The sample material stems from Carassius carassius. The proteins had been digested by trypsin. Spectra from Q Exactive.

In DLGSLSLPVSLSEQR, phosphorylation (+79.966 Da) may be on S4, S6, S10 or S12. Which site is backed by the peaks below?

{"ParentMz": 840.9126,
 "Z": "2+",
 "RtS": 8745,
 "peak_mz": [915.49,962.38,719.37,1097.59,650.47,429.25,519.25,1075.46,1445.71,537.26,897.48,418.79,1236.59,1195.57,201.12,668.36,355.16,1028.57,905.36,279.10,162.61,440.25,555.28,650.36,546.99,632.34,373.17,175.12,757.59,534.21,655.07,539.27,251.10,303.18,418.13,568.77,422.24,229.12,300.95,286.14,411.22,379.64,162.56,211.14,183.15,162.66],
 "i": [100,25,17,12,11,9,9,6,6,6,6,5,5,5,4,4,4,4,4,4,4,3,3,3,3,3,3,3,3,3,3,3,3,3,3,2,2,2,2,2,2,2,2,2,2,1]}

Modification site S6, peptide DLGSLS[Phospho]LPVSLSEQR. The fragment evidence, b4 at 373.17 and y10 at 1195.57, agrees with S6 but not with S4. It is S6, and not S10, that fits y6 at 719.37, y8 at 915.49 and y9 at 1028.57. For y4 at 519.25, y6 at 719.37 and y8 at 915.49, S6 gives a match and placement on S12 gives none.

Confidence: secure, 99%
Matched peaks: 175.12 is y1; 183.15 is LP-CO internal; 201.12 is a2; 211.14 is LP internal; 229.12 is b2; 286.14 is b3; 303.18 is y2; 355.16 is b4-H2O; 373.17 is b4; 519.25 is y4; 555.28 is b6-H3PO4; 632.34 is y5; 668.36 is b7-H3PO4; 719.37 is y6; 897.48 is y8-H2O; 915.49 is y8; 1028.57 is y9; 1097.59 is y10-H3PO4; 1195.57 is y10